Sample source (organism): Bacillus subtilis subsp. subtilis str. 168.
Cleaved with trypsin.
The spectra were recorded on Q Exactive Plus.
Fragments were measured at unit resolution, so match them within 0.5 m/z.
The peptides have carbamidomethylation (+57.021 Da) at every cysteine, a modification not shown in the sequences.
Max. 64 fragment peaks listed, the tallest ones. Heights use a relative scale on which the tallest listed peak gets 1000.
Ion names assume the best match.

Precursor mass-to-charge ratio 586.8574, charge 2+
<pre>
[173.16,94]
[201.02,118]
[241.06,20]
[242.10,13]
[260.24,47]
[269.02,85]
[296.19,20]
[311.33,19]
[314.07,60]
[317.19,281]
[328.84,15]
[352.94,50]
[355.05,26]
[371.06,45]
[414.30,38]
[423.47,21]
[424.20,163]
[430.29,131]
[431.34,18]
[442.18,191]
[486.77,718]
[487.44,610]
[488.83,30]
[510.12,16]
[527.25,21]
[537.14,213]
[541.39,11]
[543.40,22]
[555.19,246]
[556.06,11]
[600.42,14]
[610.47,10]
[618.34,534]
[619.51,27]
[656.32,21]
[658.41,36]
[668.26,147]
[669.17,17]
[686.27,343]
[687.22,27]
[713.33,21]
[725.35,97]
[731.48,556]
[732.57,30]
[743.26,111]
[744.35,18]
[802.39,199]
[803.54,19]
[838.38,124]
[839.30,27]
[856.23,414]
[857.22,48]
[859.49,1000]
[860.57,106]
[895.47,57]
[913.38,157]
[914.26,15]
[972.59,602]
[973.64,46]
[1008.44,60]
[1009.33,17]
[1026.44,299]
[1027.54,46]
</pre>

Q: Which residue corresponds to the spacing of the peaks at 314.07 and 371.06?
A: With a residue mass of 57.02, glycine (G) matches the gap of 56.99.

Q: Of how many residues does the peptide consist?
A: A total of 12 residues.

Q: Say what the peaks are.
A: 173.16: a2; 201.02: b2; 260.24: y2; 314.07: b3; 317.19: y3; 352.94: b4-H2O; 371.06: b4; 414.30: a5; 424.20: b5-H2O; 430.29: y4; 431.34: y4 M+1; 442.18: b5; 486.77: y10 2+; 487.44: y5; 527.25: a6; 537.14: b6-H2O; 543.40: y11 2+; 555.19: b6; 556.06: b6 M+1; 618.34: y6; 619.51: y6 M+1; 658.41: a7; 668.26: b7-H2O; 669.17: b7-H2O M+1; 686.27: b7; 687.22: b7 M+1; 713.33: y7-H2O; 725.35: b8-H2O; 731.48: y7; 732.57: y7 M+1; 743.26: b8; 744.35: b8 M+1; 802.39: y8; 803.54: y8 M+1; 838.38: b9-H2O; 839.30: b9-H2O M+1; 856.23: b9; 857.22: b9 M+1; 859.49: y9; 860.57: y9 M+1; 895.47: b10-H2O; 913.38: b10; 914.26: b10 M+1; 972.59: y10; 973.64: y10 M+1; 1008.44: b11-H2O; 1009.33: b11-H2O M+1; 1026.44: b11; 1027.54: b11 M+1

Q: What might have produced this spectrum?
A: SLLGALMGIGLK
Confidence: secure

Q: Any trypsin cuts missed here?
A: No missed sites.

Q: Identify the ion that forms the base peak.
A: The peak at m/z 859.49 is y9: the last 9 residues (GALMGIGLK), charge 1+.

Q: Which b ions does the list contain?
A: b2, b3, b4, b5, b6, b7, b8, b9, b10 and b11.

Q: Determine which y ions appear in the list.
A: y2, y3, y4, y5, y6, y7, y8, y9, y10 and y11.